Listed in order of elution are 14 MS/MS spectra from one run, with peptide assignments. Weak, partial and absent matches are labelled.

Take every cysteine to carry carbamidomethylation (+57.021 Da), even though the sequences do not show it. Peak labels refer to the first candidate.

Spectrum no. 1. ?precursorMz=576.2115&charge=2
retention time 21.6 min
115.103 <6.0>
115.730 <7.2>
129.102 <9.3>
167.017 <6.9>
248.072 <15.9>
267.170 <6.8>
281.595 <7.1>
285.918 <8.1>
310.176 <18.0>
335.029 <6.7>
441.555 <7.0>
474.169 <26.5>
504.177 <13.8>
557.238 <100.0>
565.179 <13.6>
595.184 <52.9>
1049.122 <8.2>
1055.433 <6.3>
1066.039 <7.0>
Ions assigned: -
Peptide: unassigned

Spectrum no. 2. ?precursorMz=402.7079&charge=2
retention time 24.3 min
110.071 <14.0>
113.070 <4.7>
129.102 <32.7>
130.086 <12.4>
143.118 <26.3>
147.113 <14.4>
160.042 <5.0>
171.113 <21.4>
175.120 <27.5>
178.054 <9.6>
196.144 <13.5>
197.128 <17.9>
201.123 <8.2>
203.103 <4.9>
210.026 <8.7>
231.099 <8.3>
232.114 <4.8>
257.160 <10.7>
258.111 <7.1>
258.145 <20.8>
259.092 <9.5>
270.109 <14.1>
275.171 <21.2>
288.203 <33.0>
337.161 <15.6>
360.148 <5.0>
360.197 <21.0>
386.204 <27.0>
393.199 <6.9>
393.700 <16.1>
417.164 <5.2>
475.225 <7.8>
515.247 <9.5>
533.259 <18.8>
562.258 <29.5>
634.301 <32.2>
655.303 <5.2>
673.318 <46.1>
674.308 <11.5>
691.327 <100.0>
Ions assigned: 147.11 y1; 275.17 y2; 533.26 y4; 634.30 y5; 691.33 y6; 171.11 b2; 129.10 y1-H2O; 130.09 y1-NH3; 257.16 y2-H2O; 258.15 y2-NH3; 386.20 y3-H2O; 515.25 y4-H2O; 673.32 y6-H2O; 337.16 y6-H2O++; 143.12 a2; 393.70 precursor-H2O++; 203.10 int. TE-CO; 231.10 int. TE; 259.09 int. EE; 417.16 int. GTEE
Peptide: LGTEEQK (confidence 0.65) or IGTEEQK (confidence 0.25)
Mass alone cannot separate the I and L versions.

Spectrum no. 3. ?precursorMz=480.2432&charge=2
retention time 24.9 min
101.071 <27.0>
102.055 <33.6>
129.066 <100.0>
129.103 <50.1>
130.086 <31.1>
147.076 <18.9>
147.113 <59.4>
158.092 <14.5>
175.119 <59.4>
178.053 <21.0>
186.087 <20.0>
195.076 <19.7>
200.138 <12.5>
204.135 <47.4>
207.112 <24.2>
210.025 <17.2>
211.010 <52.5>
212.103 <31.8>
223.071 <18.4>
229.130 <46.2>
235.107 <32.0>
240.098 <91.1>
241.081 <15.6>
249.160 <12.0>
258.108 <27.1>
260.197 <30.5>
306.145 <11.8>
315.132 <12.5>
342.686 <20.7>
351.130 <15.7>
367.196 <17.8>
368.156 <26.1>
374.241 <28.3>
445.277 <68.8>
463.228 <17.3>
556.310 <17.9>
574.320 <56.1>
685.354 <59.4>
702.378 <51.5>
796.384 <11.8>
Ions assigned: 147.11 y1; 260.20 y2; 374.24 y3; 445.28 y4; 574.32 y5; 702.38 y6; 258.11 b2; 129.10 y1-H2O; 130.09 y1-NH3; 556.31 y5-H2O; 685.35 y6-NH3; 342.69 y6-H2O++; 240.10 b2-H2O; 241.08 b2-NH3; 368.16 b3-H2O; 102.06 a1; 158.09 int. AN-CO; 186.09 int. AN; 315.13 int. EAN; 101.07 imm(Q)
Peptide: EQQEANIK (confidence 0.98)

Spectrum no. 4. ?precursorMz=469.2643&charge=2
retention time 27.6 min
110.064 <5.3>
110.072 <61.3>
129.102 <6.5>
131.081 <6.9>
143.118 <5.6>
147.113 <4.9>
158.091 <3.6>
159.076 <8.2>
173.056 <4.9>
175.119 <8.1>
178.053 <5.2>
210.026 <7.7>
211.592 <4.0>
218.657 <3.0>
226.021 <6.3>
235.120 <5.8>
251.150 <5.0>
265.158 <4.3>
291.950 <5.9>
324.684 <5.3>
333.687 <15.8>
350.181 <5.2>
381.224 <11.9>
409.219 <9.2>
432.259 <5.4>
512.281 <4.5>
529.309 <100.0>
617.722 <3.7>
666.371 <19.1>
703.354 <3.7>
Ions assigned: 175.12 y1; 432.26 y4; 529.31 y5; 265.16 y5++; 666.37 y6; 333.69 y6++; 159.08 b2; 409.22 b4; 158.09 y1-NH3; 512.28 y5-NH3; 324.68 y6-H2O++; 381.22 y7-H2O++; 131.08 a2; 235.12 int. HP; 251.15 int. LH; 110.07 imm(H)
Peptide: SALHPSGIR (confidence 0.80) or other (confidence 0.20)

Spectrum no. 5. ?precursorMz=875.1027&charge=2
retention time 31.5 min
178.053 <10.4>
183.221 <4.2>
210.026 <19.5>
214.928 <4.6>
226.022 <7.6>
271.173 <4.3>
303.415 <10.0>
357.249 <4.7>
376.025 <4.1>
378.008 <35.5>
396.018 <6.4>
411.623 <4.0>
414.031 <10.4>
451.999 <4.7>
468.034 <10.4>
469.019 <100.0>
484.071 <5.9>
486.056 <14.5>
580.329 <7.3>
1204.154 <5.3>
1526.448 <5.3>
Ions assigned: -
Peptide: no confident match

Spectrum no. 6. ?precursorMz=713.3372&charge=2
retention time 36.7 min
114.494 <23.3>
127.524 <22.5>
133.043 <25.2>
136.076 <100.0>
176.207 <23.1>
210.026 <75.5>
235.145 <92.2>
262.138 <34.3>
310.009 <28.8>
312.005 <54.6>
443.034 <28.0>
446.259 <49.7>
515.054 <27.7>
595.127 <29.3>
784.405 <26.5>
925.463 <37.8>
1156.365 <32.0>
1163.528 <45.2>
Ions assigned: 262.14 y2; 446.26 y4; 1163.53 y10; 784.41 y7-H2O; 235.15 a2; 133.04 imm(C(cam)); 136.08 imm(Y)
Peptide: YVCNSQDIALDK (confidence 0.70) or other (confidence 0.30)

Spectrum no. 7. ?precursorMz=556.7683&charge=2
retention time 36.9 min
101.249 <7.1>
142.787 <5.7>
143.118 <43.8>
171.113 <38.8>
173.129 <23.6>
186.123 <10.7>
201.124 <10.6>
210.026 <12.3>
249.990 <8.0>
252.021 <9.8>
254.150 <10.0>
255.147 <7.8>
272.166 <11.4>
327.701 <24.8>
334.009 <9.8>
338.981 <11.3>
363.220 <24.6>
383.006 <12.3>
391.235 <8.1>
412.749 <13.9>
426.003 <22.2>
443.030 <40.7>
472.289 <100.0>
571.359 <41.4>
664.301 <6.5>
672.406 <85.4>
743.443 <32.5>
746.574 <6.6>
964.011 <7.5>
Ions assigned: -
Peptide: none found

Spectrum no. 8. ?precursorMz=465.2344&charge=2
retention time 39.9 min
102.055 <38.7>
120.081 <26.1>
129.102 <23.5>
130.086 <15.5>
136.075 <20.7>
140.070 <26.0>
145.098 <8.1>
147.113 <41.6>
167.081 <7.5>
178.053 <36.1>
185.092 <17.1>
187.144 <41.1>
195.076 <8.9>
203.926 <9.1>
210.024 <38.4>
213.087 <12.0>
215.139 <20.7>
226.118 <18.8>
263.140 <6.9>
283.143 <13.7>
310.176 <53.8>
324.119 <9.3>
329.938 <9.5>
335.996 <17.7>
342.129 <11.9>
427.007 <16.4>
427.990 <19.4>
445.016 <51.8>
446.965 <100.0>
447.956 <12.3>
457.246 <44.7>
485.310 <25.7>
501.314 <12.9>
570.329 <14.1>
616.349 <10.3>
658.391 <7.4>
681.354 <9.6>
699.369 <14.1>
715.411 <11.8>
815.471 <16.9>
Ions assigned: 147.11 y1; 310.18 y2; 457.25 y3; 215.14 b2; 129.10 y1-H2O; 130.09 y1-NH3; 187.14 a2; 102.06 imm(E); 120.08 imm(F); 136.08 imm(Y)
Peptide: TIEEFYK (confidence 0.35) or other (confidence 0.65)

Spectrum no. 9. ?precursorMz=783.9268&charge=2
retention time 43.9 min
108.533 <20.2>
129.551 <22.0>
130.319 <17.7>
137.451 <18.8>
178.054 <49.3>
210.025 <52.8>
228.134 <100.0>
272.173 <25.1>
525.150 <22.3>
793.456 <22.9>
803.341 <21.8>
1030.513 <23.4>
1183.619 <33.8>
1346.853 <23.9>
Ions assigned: 272.17 y2; 1183.62 y10; 228.13 b2; 793.46 b7-H2O
Peptide: NLGVRDRTPQSAPR (confidence 0.60) or other (confidence 0.40)

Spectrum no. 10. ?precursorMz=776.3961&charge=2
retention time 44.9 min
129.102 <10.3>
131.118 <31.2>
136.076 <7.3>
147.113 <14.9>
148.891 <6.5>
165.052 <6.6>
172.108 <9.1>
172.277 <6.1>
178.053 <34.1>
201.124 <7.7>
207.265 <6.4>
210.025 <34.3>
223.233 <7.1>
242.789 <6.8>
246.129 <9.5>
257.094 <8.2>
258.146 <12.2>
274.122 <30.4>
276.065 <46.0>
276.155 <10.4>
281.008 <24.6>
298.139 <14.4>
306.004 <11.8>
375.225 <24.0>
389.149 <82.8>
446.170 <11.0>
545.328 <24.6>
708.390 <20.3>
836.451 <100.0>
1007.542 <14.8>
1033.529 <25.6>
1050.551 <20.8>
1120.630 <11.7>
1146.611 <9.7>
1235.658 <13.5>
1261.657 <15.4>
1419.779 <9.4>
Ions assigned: -
Peptide: no peptide assigned

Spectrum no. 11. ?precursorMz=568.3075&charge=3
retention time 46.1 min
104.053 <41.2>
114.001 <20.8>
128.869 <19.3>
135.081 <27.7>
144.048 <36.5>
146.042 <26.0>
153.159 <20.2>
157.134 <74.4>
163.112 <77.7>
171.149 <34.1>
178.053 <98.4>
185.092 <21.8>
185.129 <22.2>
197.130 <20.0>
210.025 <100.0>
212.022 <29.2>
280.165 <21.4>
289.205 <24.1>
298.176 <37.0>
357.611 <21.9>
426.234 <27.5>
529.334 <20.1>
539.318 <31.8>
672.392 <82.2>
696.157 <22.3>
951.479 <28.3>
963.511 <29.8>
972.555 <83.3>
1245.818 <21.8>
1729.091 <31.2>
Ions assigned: -
Peptide: no reliable match

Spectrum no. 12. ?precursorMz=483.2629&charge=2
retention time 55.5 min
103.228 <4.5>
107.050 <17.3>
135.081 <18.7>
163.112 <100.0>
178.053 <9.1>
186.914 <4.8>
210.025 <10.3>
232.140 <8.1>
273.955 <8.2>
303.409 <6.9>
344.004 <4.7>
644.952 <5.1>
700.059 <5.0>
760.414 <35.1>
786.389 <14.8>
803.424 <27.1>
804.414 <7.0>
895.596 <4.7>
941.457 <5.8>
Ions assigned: -
Peptide: unassigned

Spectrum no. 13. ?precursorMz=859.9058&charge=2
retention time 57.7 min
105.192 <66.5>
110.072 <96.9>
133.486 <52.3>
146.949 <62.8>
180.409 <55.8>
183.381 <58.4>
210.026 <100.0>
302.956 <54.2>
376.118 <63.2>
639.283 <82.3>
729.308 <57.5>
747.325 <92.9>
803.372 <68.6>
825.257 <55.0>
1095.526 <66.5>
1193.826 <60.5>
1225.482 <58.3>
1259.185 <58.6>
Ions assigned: -
Peptide: none found

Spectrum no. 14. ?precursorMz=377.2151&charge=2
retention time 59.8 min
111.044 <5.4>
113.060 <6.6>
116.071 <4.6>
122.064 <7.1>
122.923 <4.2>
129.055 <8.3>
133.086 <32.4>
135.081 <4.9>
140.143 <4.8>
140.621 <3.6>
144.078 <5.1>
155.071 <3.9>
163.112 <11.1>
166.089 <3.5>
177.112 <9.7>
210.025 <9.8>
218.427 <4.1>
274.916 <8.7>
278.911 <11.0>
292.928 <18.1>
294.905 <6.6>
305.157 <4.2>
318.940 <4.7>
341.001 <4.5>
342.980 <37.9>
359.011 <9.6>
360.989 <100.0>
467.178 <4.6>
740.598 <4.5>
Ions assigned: -
Peptide: unassigned

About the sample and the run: Digest: trypsin. The measurements used Q Exactive as the mass spectrometer and HCD for fragmentation.